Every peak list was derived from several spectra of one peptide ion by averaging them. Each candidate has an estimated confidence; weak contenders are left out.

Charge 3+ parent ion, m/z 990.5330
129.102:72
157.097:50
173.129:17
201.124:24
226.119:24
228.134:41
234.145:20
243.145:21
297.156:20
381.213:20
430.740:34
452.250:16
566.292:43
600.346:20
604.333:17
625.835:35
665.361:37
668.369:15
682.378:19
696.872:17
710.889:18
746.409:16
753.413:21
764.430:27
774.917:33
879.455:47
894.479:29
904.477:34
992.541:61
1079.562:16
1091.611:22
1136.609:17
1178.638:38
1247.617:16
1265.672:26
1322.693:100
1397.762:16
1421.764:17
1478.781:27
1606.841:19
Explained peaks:
- y2 +SK, 234.145
- y3 +F, 381.213
- y4 +A, 452.250
- y5 +N, 566.292
- y6 +V, 665.361
- y7 +V, 764.430
- y8 +D, 879.455
- y9 +L, 992.541
- y10 +V, 1091.611
- y11 +S, 1178.638
- y12 +S, 1265.672
- y13 +G, 1322.693
- y14 +V, 1421.764
- y15 +G, 1478.781
- y17 +GA, 1606.841
- b1 +[Carbamyl]-L, 157.097
- b2 +A, 228.134
- b8²⁺, 430.740
- b11²⁺ +IYN, 625.835
- b12²⁺ +L, 682.378
- b13²⁺ +G, 710.889
- b14²⁺ +A, 746.409
- b15²⁺ +G, 774.917
- a1, 129.102
- int(NK), 243.145
Best candidate: [Carbamyl]-LANKPGVHIYNLGAGVGSSVLDVVNAFSK
Est. probability: 95%
Also possible: none
Mods: carbamylation on the N-terminus | Calculated monoisotopic mass: 2968.5771 Da | Intensity explained: 74%

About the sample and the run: The sample originates from Escherichia coli. These are HCD spectra.